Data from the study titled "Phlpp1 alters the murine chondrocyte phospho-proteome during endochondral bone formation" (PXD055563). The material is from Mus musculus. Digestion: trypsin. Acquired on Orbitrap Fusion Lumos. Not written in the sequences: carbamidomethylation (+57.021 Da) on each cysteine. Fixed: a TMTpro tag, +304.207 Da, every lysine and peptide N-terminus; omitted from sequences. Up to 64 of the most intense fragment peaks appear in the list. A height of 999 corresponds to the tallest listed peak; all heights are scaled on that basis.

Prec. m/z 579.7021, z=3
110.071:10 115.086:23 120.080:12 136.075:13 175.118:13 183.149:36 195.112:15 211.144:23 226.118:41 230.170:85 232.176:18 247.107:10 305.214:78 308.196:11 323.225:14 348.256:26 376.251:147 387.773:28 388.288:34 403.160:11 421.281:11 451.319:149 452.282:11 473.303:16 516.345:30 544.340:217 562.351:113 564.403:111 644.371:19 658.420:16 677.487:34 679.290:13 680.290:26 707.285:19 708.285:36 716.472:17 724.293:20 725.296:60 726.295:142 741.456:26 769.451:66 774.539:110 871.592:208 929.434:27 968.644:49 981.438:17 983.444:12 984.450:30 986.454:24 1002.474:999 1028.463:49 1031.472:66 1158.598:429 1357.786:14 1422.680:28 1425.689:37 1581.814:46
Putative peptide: APAPQPPPILK, secure
Modifications: only the fixed ones | Formula: C70[13C]14H139N15[15N]4O19 | Calculated monoisotopic mass: 1736.0846 Da | Mass error: -0.1 ppm | Explained intensity: 33% | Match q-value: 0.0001 | Protein: Transient receptor potential cation channel subfamily V member 4 (Trpv4, Q9EPK8) | Protein positions: 137-147 | Taxon: Mus musculus | Stretches of unproven order: P4-Q5
Annotation: 305.21 whole tag | 308.20 internal-PPI | 348.26 a1 | 376.25 b1 | 387.77 y4^2 | 421.28 internal-PPIL | 451.32 y1 | 473.30 b2 | 516.35 a3 | 544.34 b3 | 564.40 y2 | 677.49 y3 | 741.46 a5 | 769.45 b5 | 774.54 y4 | 871.59 y5 | 968.64 y6